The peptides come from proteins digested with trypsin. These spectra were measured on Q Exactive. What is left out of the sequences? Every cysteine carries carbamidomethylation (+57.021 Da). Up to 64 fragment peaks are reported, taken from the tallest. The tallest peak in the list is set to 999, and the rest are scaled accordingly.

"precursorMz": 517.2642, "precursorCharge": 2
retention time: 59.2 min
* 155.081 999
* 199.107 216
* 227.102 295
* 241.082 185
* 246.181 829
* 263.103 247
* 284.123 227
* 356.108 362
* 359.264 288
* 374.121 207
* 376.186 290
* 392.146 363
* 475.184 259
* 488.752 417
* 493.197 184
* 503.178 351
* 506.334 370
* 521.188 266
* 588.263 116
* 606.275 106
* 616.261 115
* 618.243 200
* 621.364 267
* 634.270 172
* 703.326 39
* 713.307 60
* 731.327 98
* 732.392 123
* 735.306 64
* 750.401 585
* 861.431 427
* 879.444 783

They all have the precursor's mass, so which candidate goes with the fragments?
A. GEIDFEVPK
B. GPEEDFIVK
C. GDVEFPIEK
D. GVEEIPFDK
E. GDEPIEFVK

Answer: B
Matched b and y fragment ions: 1 for A, 9 for B, 1 for C, 1 for D and 2 for E.

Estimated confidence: 99%
Ion assignments: 155.081 b2; 199.107 int(PE-CO); 227.102 int(PE); 246.181 y2; 263.103 int(DF); 284.123 b3; 356.108 int(EED-H2O); 359.264 y3; 374.121 int(EED); 376.186 int(DFI); 392.146 int(EDF); 488.752 y8²⁺; 506.334 y4; 521.188 int(EEDF); 618.243 int(PEEDF); 621.364 y5; 731.327 int(PEEDFI); 732.392 y6-H2O; 750.401 y6; 861.431 y7-H2O; 879.444 y7